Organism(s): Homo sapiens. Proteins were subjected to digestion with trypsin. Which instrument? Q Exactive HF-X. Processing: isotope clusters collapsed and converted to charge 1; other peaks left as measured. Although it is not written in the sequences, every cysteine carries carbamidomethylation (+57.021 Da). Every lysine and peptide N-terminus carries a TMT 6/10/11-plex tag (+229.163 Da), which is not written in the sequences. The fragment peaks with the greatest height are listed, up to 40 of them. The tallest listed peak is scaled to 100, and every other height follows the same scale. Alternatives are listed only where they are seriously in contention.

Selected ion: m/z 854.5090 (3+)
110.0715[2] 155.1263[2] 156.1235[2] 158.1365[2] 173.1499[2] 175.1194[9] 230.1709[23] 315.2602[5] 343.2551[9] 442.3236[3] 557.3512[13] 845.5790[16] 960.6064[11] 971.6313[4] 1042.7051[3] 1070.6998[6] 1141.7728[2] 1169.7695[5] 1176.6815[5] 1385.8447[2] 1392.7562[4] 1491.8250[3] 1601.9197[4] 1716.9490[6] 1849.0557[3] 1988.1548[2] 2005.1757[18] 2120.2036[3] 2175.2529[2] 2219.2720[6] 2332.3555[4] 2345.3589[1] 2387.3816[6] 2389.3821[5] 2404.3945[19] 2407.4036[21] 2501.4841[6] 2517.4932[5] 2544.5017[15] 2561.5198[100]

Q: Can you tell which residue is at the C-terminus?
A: Arginine, i.e. R.

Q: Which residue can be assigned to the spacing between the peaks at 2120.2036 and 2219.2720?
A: The peaks are 99.0684 apart, matching valine (V) with residue mass 99.0684.

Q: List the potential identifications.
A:
#1 IVDGKVVSETN[Deamidated]DTKVLR: 0.98

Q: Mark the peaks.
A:
175.1194 → y1 +R
845.5790 → y5
960.6064 → y6 +D
1176.6815 → y8 +TN[Deamidated]
1392.7562 → y10 +SE
1491.8250 → y11 +V
2005.1757 → y14 +GKV
2120.2036 → y15 +D
2219.2720 → y16 +V
343.2551 → b1 +I
442.3236 → b2 +V
557.3512 → b3 +D
971.6313 → b5 +GK
1070.6998 → b6 +V
1169.7695 → b7 +V
1385.8447 → b9 +SE
1601.9197 → b11 +TN[Deamidated]
1716.9490 → b12 +D
2175.2529 → b14 +TK
1988.1548 → y14-NH3
315.2602 → a1
1042.7051 → a6
1141.7728 → a7
2561.5198 → precursor
230.1709 → tag ion

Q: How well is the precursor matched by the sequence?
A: Taking 854.5088 as the calculated m/z, the error equals +0.3 ppm.